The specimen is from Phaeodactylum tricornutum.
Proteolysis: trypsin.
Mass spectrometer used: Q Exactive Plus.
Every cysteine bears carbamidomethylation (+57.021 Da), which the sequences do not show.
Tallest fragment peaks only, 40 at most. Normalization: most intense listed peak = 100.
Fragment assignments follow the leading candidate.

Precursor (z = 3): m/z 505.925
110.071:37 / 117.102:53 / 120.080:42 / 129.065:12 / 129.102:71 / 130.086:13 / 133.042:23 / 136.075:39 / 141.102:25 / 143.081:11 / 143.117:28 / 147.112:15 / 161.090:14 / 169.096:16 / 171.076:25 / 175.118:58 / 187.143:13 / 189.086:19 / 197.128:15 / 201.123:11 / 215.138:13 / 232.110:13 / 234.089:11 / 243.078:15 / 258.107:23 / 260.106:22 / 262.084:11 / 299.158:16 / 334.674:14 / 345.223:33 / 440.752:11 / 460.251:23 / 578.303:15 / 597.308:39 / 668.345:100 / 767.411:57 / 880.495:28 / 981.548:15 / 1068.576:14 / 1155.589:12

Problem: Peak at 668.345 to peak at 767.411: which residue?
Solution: The gap amounts to 99.066; the matching residue is valine (V) at residue mass 99.068.

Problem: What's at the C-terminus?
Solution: Residue: arginine (R).

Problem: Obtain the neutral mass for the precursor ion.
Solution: A neutral mass of 1514.753 Da follows from (m/z − 1.00728) × 3.

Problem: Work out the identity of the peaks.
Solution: 668.345 [y6], 175.118 [y1], 767.411 [y7], 597.308 [y5], 110.071 [imm. H], 345.223 [y3], 880.495 [y8], 171.076 [internal TS-H2O], 460.251 [y4], 133.042 [imm. C(cam)], 260.106 [b2], 189.086 [internal TS], 299.158 [y5 2+], 981.548 [y9], 578.303 [y11 2+], 197.128 [internal TL-H2O], 161.090 [internal TS-CO], 1068.576 [y10], 334.674 [y6 2+], 187.143 [internal TL-CO], 232.110 [a2], 215.138 [internal TL], 262.084 [internal CT], 234.089 [internal CT-CO], 440.752 [y8 2+]

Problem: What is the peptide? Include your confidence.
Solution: VCTSSTLVAHDAVR 0.99